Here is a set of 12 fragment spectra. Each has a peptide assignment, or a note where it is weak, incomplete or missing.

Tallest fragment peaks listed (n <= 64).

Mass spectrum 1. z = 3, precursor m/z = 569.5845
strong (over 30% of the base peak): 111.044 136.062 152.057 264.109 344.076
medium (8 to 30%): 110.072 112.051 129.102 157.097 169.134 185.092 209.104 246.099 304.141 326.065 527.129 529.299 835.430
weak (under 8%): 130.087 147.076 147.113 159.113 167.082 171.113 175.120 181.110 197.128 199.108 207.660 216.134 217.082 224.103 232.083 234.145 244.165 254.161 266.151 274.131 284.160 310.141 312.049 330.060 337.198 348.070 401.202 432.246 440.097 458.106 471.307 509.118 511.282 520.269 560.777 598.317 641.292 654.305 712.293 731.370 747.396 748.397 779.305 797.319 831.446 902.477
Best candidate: SPVSSSGGHNTS[Phospho]PPTSK
Probability: 55%
Other candidates: SPVS[Phospho]SSGGHNTSPPTSK (confidence 15%); SPVSS[Phospho]SGGHNTSPPTSK (confidence 5%); SPVSSSGGHNT[Phospho]SPPTSK (confidence 5%)
Too few site-determining ions to place the modification firmly.
Annotated peaks for the leading candidate: 147.113 (y1 +K), 234.145 (y2 +S), 432.246 (y4 +PT), 529.299 (y5 +P), 712.293 (y14 2+), 185.092 (b2 +SP), 284.160 (b3 +V), 129.102 (y1-H2O), 130.087 (y1-NH3), 216.134 (y2-H2O), 598.317 (y6-H3PO4), 167.082 (b2-H2O), 266.151 (b3-H2O), 641.292 (b8-H2O), 157.097 (a2), 110.072 (imm(H))

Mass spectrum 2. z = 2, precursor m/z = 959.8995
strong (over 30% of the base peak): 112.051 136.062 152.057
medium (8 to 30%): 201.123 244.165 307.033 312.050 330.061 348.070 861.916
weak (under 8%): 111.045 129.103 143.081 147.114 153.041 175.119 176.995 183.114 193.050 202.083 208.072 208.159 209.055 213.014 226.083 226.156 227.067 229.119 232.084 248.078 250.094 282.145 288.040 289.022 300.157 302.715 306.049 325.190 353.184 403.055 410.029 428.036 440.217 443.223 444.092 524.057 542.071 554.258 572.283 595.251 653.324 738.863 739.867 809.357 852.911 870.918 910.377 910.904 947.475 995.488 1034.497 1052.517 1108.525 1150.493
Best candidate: EVAASNVSGGES[Phospho]RPSS[Phospho]PK
Probability: 30%
Other candidates: EVAASNVS[Phospho]GGESRPSS[Phospho]PK (confidence 25%); EVAAS[Phospho]NVSGGESRPSS[Phospho]PK (confidence 15%); EVAASNVSGGES[Phospho]RPS[Phospho]SPK (confidence 5%)
Too few site-determining ions to place the modification firmly.
Annotated peaks for the leading candidate: 147.114 (y1 +K), 244.165 (y2 +P), 595.251 (y5 +PSS[Phospho]), 229.119 (b2 +EV), 300.157 (b3 +A), 129.103 (y1-H2O), 226.156 (y2-H2O), 1150.493 (y11-H3PO4), 282.145 (b3-H2O), 353.184 (b4-H2O), 440.217 (b5-H2O), 554.258 (b6-H2O), 653.324 (b7-H2O), 201.123 (a2)

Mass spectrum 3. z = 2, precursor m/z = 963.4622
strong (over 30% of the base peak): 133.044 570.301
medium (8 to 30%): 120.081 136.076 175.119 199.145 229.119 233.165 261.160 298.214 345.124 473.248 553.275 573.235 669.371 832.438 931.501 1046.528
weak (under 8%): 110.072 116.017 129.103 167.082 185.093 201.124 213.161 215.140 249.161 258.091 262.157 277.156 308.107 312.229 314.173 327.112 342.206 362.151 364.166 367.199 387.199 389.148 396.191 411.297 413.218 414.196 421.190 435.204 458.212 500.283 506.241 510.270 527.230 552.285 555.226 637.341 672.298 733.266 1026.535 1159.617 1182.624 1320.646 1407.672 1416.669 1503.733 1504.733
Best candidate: IYC[Carbamidomethyl]GSYGVEFIHIPDR
Probability: 90%
Annotated peaks: 175.119 (y1 +R), 387.199 (y3 +PD), 500.283 (y4 +I), 637.341 (y5 +H), 1026.535 (y8 +EFI), 1182.624 (y10 +GV), 277.156 (b2 +IY), 249.161 (a2), 110.072 (imm(H)), 120.081 (imm(F)), 133.044 (imm(C(cam))), 136.076 (imm(Y))

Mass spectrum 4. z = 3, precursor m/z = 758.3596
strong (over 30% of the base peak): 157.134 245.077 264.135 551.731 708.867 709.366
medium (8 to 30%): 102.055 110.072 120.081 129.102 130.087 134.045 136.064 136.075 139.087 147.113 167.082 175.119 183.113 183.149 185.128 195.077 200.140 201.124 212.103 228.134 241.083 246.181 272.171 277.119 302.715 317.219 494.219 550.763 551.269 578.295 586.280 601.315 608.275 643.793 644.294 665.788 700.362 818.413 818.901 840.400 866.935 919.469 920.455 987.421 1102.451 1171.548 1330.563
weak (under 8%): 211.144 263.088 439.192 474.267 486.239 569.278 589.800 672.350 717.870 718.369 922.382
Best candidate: IYS[Phospho]PPPVSSSPQLHNDTTPR
Probability: 75%
Other candidates: IY[Phospho]SPPPVSSSPQLHNDTTPR (confidence 15%)
Too few site-determining ions to place the modification firmly.
Annotated peaks for the leading candidate: 175.119 (y1 +R), 272.171 (y2 +P), 474.267 (y4 +TT), 840.400 (y7 +HND), 589.800 (y10 2+ +PQL), 818.413 (y15 2+), 866.935 (y16 2+ +P), 110.072 (imm(H)), 136.075 (imm(Y))

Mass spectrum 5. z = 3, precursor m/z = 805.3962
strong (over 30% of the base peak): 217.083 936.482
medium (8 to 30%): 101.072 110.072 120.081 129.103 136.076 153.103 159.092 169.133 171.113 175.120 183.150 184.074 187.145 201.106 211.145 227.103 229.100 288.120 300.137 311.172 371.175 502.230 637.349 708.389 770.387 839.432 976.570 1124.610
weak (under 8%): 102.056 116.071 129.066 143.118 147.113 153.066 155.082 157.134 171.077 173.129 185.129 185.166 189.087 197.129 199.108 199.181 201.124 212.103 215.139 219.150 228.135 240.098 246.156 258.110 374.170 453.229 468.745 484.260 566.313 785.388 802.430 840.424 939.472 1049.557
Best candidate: TDAPEFQSTLSSTLPMAAIFMR
Probability: 90%
Annotated peaks: 175.120 (y1 +R), 453.229 (y3 +FM), 566.313 (y4 +I), 637.349 (y5 +A), 708.389 (y6 +A), 839.432 (y7 +M), 936.482 (y8 +P), 468.745 (y8 2+), 1049.557 (y9 +L), 217.083 (b2 +TD), 288.120 (b3 +A), 189.087 (a2), 300.137 (int(PMA)), 371.175 (int(PMAA)), 374.170 (int(PEF)), 484.260 (int(PMAAI)), 502.230 (int(PEFQ)), 101.072 (imm(Q)), 102.056 (imm(E)), 120.081 (imm(F))

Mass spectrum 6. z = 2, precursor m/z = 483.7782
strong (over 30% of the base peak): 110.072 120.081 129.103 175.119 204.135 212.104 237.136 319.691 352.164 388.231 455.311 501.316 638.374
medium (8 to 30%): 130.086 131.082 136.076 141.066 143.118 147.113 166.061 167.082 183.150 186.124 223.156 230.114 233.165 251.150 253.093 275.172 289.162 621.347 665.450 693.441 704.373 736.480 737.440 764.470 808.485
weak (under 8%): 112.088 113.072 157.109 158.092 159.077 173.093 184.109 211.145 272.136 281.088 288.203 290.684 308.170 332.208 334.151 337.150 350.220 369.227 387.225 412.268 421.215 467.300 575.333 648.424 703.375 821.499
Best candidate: GTAVHLVNR
Probability: 99%
Annotated peaks: 175.119 (y1 +R), 289.162 (y2 +N), 388.231 (y3 +V), 501.316 (y4 +L), 638.374 (y5 +H), 319.691 (y5 2+), 737.440 (y6 +V), 369.227 (y6 2+), 808.485 (y7 +A), 159.077 (b2 +GT), 230.114 (b3 +A), 157.109 (y1-H2O), 158.092 (y1-NH3), 272.136 (y2-NH3), 621.347 (y5-NH3), 141.066 (b2-H2O), 212.104 (b3-H2O), 131.082 (a2), 173.093 (int(TA)), 223.156 (int(HL-CO)), 237.136 (int(VH)), 251.150 (int(HL)), 308.170 (int(AVH)), 350.220 (int(VHL)), 110.072 (imm(H)), 112.088 (imm(R-NH3))

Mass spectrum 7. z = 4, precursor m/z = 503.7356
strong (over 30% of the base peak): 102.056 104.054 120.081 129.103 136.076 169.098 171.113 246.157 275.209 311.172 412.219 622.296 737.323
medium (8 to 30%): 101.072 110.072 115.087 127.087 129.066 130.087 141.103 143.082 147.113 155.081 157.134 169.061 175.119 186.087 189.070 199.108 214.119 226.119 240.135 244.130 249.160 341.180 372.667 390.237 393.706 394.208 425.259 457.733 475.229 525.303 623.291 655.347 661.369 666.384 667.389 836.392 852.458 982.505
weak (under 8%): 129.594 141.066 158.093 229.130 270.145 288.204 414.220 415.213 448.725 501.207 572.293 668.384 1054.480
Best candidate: MGAGPGPRPHSMVDFNDAR
Probability: 90%
Annotated peaks: 175.119 (y1 +R), 246.157 (y2 +A), 475.229 (y4 +ND), 622.296 (y5 +F), 737.323 (y6 +D), 836.392 (y7 +V), 189.070 (b2 +MG), 158.093 (y1-NH3), 229.130 (y2-NH3), 186.087 (int(GAG)), 226.119 (int(AGP)), 104.054 (imm(M)), 110.072 (imm(H)), 120.081 (imm(F))

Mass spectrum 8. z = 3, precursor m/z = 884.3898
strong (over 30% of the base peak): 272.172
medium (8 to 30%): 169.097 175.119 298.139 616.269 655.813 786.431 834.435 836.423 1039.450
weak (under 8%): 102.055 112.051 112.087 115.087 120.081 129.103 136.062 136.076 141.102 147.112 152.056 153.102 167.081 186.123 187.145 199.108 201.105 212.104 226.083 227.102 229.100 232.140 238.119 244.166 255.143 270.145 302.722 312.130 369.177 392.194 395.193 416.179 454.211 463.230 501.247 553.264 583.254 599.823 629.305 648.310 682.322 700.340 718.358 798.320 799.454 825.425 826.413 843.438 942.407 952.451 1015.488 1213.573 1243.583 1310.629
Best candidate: APPSQPGT[Phospho]PAEPMPPMQEVQGGDPR
Probability: 45%
Other candidates: APPS[Phospho]QPGTPAEPMPPMQEVQGGDPR (confidence 45%)
Too few site-determining ions to place the modification firmly.
Annotated peaks for the leading candidate: 175.119 (y1 +R), 272.172 (y2 +P), 501.247 (y5 +GGD), 629.305 (y6 +Q), 1213.573 (y11), 1310.629 (y12 +P), 655.813 (y12 2+), 169.097 (b2 +AP), 255.143 (y2-NH3), 463.230 (b5-H2O), 718.358 (b8-H3PO4), 798.320 (b8-H2O), 1015.488 (b11-H3PO4), 1243.583 (b13-H3PO4), 141.102 (a2), 199.108 (int(EP-CO)), 201.105 (int(PM-CO)), 227.102 (int(EP)), 229.100 (int(PM)), 298.139 (int(PAE)), 395.193 (int(PAEP)), 454.211 (int(PPMQ)), 583.254 (int(PPMQE)), 682.322 (int(PPMQEV)), 102.055 (imm(E)), 112.087 (imm(R-NH3))

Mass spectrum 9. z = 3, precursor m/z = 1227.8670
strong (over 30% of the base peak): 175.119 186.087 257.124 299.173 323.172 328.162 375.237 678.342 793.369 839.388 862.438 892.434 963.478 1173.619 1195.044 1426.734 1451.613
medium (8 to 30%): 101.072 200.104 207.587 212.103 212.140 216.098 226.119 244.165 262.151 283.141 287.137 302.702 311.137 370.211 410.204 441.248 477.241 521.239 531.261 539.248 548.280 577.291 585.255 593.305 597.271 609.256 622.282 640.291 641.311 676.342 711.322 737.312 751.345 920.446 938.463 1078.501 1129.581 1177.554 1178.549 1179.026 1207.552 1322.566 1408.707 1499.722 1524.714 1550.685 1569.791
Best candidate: ANAAITS[Phospho]PTEEQPPQSETAQVEDEDAVDTSDLSR
Probability: 85%
Other candidates: ANAAITSPT[Phospho]EEQPPQSETAQVEDEDAVDTSDLSR (confidence 5%); ANAAIT[Phospho]SPTEEQPPQSETAQVEDEDAVDTSDLSR (confidence 5%)
Too few site-determining ions to place the modification firmly.
Annotated peaks for the leading candidate: 175.119 (y1 +R), 262.151 (y2 +S), 375.237 (y3 +L), 577.291 (y5 +SD), 678.342 (y6 +T), 793.369 (y7 +D), 892.434 (y8 +V), 963.478 (y9 +A), 1078.501 (y10 +D), 1207.552 (y11 +E), 1322.566 (y12 +D), 1451.613 (y13 +E), 1550.685 (y14 +V), 1195.044 (y22 2+), 186.087 (b2 +AN), 257.124 (b3 +A), 328.162 (b4 +A), 441.248 (b5 +I), 311.137 (b4-NH3), 938.463 (b10-H3PO4), 200.104 (int(AQ)), 216.098 (int(QS)), 226.119 (int(QP)), 299.173 (int(AQV)), 323.172 (int(QPP)), 370.211 (int(NAAI)), 410.204 (int(PPQS)), 539.248 (int(PPQSE)), 585.255 (int(PTEEQ)), 640.291 (int(PPQSET)), 101.072 (imm(Q))

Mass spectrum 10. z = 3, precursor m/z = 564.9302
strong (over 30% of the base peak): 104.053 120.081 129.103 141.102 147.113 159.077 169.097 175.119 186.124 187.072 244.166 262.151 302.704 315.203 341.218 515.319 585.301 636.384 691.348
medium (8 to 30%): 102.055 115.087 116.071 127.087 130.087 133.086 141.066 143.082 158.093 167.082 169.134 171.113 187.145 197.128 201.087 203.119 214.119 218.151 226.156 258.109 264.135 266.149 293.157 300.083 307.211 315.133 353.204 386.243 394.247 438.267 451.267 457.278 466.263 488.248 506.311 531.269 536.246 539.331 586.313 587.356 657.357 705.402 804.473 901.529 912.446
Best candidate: NVMIRS[Phospho]PTEPPESR
Probability: 90%
Annotated peaks: 175.119 (y1 +R), 262.151 (y2 +S), 488.248 (y4 +PE), 585.301 (y5 +P), 293.157 (y5 2+), 912.446 (y8 +PTE), 214.119 (b2 +NV), 158.093 (y1-NH3), 691.348 (y12-H3PO4 2+), 186.124 (a2), 102.055 (imm(E)), 104.053 (imm(M))

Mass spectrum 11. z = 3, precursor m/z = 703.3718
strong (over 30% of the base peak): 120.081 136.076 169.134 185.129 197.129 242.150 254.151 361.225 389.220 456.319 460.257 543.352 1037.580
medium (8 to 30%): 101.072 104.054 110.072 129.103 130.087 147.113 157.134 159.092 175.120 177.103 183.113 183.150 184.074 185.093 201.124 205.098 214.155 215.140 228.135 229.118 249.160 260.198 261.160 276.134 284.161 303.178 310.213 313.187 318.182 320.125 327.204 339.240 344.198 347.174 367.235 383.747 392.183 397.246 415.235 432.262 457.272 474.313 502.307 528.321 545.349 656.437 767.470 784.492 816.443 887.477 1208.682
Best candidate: LDYIQGMGFDAIQISPVIK
Probability: 90%
Annotated peaks: 147.113 (y1 +K), 260.198 (y2 +I), 456.319 (y4 +PV), 543.352 (y5 +S), 656.437 (y6 +I), 784.492 (y7 +Q), 229.118 (b2 +LD), 392.183 (b3 +Y), 129.103 (y1-H2O), 130.087 (y1-NH3), 767.470 (y7-NH3), 383.747 (y7-H2O 2+), 201.124 (a2), 284.161 (int(SPV)), 310.213 (int(PVI)), 313.187 (int(AIQ)), 320.125 (int(GFD)), 397.246 (int(ISPV)), 101.072 (imm(Q)), 104.054 (imm(M)), 120.081 (imm(F)), 136.076 (imm(Y))

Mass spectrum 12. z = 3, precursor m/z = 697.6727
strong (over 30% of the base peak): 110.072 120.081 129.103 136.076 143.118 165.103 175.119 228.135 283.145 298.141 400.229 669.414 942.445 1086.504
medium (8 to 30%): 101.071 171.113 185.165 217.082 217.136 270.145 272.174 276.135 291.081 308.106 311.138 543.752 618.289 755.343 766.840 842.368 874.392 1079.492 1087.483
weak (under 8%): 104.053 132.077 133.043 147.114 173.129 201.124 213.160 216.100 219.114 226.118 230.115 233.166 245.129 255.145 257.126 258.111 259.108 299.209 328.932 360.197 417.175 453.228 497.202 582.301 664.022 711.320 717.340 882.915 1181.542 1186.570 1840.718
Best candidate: GLGVNTQENVHPQMADQPR
Probability: 99%
Annotated peaks: 175.119 (y1 +R), 272.174 (y2 +P), 400.229 (y3 +Q), 717.340 (y6 +MAD), 942.445 (y8 +PQ), 1079.492 (y9 +H), 711.320 (y12 2+ +ENV), 882.915 (y15 2+ +NTQ), 171.113 (b2 +GL), 228.135 (b3 +G), 255.145 (y2-NH3), 766.840 (y13-NH3 2+), 874.392 (y15-NH3 2+), 143.118 (a2), 101.071 (imm(Q)), 104.053 (imm(M)), 110.072 (imm(H))

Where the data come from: In terms of species, the sample is from Neurospora crassa. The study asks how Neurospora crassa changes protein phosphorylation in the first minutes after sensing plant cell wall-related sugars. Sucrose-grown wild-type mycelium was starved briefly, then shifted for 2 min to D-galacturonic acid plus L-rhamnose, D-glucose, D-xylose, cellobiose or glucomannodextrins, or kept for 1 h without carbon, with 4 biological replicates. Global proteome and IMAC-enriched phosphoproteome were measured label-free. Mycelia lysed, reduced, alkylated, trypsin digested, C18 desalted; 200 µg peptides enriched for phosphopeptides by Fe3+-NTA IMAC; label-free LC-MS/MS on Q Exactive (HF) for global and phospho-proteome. Proteolysis: trypsin.